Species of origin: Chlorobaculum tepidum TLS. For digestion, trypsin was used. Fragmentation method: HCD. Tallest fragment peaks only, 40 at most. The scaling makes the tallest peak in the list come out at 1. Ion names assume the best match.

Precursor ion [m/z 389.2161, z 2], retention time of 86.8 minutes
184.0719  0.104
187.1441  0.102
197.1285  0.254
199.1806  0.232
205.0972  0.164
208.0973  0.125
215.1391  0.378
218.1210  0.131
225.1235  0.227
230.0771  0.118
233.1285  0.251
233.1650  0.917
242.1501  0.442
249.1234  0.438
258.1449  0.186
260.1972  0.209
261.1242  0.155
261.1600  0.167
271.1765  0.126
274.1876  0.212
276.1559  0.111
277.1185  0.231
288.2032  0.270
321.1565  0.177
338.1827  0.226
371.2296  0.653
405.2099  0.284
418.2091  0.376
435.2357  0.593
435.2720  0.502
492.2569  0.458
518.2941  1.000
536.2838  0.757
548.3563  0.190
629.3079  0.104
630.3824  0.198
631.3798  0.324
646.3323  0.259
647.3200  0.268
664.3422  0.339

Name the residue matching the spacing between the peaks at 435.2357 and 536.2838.
The gap is 101.0481, which matches threonine (T), residue mass 101.0477.

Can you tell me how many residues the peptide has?
The peptide is 7 residues long.

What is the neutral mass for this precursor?
Subtract 1.00728 from the m/z and multiply the result by 2: 776.418 Da.

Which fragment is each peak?
| m/z | ion |
|---|---|
| 242.1501 | b_3 |
| 271.1765 | y_2-NH3 |
| 288.2032 | y_2 |
| 418.2091 | y_3-NH3 |
| 435.2357 | y_3 |
| 536.2838 | y_4 |
| 646.3323 | y_6-H2O |
| 647.3200 | y_6-NH3 |
| 664.3422 | y_6 |

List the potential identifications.
LAGTM(ox)LR
Assignment confidence: good

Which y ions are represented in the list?
y2, y3, y4 and y6.

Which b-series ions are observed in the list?
b3.

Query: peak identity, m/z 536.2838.
At m/z 536.2838: y_4, corresponding to the last 4 residues (TMLR), charge 1+.